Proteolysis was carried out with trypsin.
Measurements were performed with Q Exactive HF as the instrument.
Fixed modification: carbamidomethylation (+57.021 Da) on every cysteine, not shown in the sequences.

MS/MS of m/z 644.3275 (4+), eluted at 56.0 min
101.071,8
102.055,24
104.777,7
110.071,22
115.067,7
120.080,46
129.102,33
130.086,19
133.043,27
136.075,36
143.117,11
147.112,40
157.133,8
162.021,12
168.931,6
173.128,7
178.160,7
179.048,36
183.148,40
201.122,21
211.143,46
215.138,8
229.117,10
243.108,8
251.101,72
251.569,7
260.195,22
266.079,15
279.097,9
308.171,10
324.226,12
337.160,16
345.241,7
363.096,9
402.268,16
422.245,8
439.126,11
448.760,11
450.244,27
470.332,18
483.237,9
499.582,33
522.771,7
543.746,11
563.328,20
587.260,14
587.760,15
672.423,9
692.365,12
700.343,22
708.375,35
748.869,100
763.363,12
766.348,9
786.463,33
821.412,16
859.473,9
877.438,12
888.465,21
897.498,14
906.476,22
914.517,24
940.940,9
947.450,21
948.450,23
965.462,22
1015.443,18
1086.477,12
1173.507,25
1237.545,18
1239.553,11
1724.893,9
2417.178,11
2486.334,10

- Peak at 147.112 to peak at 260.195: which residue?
  Gap of 113.083 observed, consistent with residue mass 113.084 for leucine or isoleucine (L/I).

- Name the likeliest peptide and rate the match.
  1. AQHLLEESGLPLISAHDMDDAAIK (near certain, 99%)

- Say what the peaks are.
  101.071  Q immonium
102.055  E immonium
110.071  H immonium
129.102  y1-H2O
130.086  y1-NH3
147.112  y1
173.128  int IS-CO
183.148  int LP-CO
201.122  int IS
211.143  int LP
260.195  y2
324.226  int LPL
337.160  b3
402.268  y4
422.245  a4
450.244  b4
483.237  b9^2
499.582  y14^3
543.746  y10^2
563.328  b5
587.260  y11^2
587.760  y11^2 M+1
692.365  b6
700.343  y13^2
748.869  y14^2
763.363  y7
821.412  b7
877.438  y17^2
947.450  b9-H2O
948.450  b9-H2O M+1
965.462  b9
1015.443  y9
1086.477  y10
1173.507  y11